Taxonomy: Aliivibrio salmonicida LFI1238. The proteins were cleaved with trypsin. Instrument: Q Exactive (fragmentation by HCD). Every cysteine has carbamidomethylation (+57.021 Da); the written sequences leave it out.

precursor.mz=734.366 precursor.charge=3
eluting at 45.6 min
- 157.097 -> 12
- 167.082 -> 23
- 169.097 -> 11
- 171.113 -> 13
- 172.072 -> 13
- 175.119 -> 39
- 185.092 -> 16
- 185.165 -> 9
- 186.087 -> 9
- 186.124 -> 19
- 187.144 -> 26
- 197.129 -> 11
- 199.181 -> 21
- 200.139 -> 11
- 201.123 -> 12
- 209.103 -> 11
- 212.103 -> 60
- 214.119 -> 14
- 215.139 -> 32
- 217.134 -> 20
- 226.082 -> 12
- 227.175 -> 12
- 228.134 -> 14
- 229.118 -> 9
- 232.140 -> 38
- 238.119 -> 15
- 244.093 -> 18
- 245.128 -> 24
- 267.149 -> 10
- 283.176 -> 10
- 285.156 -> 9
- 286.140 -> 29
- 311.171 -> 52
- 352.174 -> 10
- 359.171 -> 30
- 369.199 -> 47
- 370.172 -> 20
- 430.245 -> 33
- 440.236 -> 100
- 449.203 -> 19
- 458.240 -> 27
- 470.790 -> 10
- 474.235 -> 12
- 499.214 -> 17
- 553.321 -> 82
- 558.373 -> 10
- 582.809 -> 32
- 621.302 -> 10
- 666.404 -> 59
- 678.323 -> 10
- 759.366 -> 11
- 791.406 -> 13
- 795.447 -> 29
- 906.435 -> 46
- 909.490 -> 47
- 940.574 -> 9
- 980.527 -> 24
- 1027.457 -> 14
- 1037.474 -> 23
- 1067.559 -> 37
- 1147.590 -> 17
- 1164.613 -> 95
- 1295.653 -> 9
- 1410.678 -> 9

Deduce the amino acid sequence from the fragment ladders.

Precursor m/z = 734.366, charge = 3+, neutral mass = 2200.076 Da.

The y ladder begins at 19.018 (water plus a proton) and is read from the C-terminus:
y1 175.119: +156.101 = R
y2 232.140: +57.021 = G
y3 369.199: +137.059 = H
y4 440.236: +71.037 = A
y5 553.321: +113.085 = L/I
y6 666.404: +113.083 = L/I
y7 795.447: +129.043 = E
y8 909.490: +114.043 = N
y9 980.527: +71.037 = A
y10 1067.559: +87.032 = S
y11 1164.613: +97.054 = P
y12 1295.653: +131.040 = M
y13 1410.678: +115.025 = D
What is left from the last y ion to MH+: 790.41 = an unresolved gap

From a start of one proton (1.007), the b ions read from the N-terminal end:
b2 245.128: +244.121 = a gap (could be F + P, or L/I + M, in either order)
b3 359.171: +114.043 = N
b4 458.240: +99.069 = V
b5 621.302: +163.062 = Y
b6 678.323: +57.021 = G
b7 791.406: +113.083 = L/I
b8 906.435: +115.029 = D
b9 1037.474: +131.039 = M

Result: [244.121]NVYGLDMPSANELLAHGR, incomplete where a mass is shown. Any L could be I.

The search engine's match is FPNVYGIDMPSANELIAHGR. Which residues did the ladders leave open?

244.121 Da is FP, whose residues add up to 244.121.
Calculated mass 2200.074 Da; observed 2200.076 Da.

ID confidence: 95%
Peak labels:
y1+: 175.119
y2+: 232.140
y3+: 369.199
y4+: 440.236
y5+: 553.321
y6+: 666.404
y7+: 795.447
y8+: 909.490
y9+: 980.527
y10+: 1067.559
y11+: 1164.613
y11++: 582.809
y12+: 1295.653
y13+: 1410.678
b2+: 245.128
b3+: 359.171
b4+: 458.240
b5+: 621.302
b6+: 678.323
b7+: 791.406
b8+: 906.435
b9+: 1037.474
y3-NH3+: 352.174
y11-NH3+: 1147.590
a2+: 217.134
a4+: 430.245
int(PS-CO): 157.097
int(PS-H2O): 167.082
int(GI): 171.113
int(PS): 185.092
int(AN): 186.087
int(NV-CO): 186.124
int(LI-CO): 199.181
int(ID-CO): 201.123
int(AH): 209.103
int(PN): 212.103
int(NV): 214.119
int(NE-H2O): 226.082
int(LI): 227.175
int(ID): 229.118
int(NE): 244.093
int(GID): 286.140
int(PNV): 311.171
int(PSAN): 370.172
int(YGID): 449.203
int(PNVY): 474.235
int(PSANE): 499.214